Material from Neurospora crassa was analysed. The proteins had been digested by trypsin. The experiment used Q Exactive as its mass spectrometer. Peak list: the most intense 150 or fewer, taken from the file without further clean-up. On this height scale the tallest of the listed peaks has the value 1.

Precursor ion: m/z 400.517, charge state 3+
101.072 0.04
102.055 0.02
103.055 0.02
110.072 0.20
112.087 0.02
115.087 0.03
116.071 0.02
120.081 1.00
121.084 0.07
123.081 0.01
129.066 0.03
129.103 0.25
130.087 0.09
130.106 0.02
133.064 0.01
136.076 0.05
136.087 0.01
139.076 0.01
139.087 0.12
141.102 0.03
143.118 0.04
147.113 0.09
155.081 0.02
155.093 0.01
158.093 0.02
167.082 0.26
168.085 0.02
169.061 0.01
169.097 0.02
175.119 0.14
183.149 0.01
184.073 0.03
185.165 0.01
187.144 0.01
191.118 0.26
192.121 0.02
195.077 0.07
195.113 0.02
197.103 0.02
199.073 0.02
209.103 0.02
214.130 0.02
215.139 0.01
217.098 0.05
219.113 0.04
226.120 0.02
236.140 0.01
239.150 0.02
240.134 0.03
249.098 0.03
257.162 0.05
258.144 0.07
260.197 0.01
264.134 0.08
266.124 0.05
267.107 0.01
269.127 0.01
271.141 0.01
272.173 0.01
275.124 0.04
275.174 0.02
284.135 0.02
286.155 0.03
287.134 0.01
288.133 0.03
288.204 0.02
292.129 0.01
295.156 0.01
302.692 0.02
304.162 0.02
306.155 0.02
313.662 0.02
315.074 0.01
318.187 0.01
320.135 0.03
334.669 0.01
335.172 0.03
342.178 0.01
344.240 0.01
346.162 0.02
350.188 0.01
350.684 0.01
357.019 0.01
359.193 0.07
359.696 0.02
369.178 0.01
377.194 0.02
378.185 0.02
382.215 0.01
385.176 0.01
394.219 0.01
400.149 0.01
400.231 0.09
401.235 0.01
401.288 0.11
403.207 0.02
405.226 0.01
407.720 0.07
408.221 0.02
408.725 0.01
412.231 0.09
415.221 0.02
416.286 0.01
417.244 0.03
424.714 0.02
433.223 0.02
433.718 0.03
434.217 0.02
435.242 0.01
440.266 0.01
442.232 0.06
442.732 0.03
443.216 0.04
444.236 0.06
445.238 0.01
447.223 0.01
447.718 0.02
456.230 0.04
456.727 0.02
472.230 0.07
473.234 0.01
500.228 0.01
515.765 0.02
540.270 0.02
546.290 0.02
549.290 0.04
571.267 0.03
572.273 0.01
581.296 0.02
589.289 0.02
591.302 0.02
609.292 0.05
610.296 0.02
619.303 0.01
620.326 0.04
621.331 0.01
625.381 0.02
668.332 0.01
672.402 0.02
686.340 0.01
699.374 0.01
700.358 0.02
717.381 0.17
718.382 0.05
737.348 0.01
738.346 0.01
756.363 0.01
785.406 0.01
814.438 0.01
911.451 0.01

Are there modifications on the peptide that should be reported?
Yes, the peptide bears phosphorylation on S3.

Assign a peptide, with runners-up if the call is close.
AFS(ph)PPAHHQK
Probability: 99%

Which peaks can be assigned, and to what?
imm. F at 120.081, a2 at 191.118, y1-H2O at 129.103, imm. H at 110.072, y6 at 717.381, y1 at 147.113, y1-NH3 at 130.087, y3 at 412.231, y6²⁺ at 359.193, imm. F+i at 121.084, y7²⁺ at 407.720, y2-NH3 at 258.144, y8-H3PO4²⁺ at 442.232, y2-H2O at 257.162, y6+i at 718.382, int HQ at 266.124, b2 at 219.113, y4 at 549.290, int PAHH at 443.216, imm. Q at 101.072, int HH at 275.124, y5 at 620.326, y8-H3PO4²⁺+i at 442.732, b3-H3PO4 at 288.133, int PA-CO at 141.102, y2 at 275.174, int PAH at 306.155, a2+i at 192.121, int PPAH at 403.207, y6²⁺+i at 359.696, int PP at 195.113, int AH at 209.103, y6-NH3 at 700.358, int PA at 169.097, y9-H3PO4²⁺ at 515.765, int PPAHH at 540.270, y7²⁺+i at 408.221, y1-H2O+i at 130.106, int AHH at 346.162, y6-NH3²⁺ at 350.684, y3-H2O at 394.219, y5+i at 621.331, int FS(ph) at 315.074, y7 at 814.438, int PPAHHQ at 668.332, y7²⁺+2i at 408.725

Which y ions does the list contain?
y1, y2, y3, y4, y5, y6 and y7.